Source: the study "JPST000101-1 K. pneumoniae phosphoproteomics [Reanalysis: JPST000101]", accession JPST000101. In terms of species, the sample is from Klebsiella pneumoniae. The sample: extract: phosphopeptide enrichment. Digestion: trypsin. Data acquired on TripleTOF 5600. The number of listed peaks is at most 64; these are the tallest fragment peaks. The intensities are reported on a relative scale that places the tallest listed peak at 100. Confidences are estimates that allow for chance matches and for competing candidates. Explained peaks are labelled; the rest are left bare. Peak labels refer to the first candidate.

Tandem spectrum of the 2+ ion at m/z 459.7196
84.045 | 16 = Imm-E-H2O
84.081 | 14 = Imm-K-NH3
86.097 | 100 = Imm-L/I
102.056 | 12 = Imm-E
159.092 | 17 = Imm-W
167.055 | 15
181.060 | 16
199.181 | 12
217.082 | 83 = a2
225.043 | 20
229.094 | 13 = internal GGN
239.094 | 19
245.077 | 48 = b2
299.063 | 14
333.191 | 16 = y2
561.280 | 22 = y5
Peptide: DEIGGNWK
Confidence: 90%
Elemental formula: C40H59N11O14
Bond coverage: 3 of 7
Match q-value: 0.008
Residues whose order the peaks leave open: D1-E2, G4-N6, W7-K8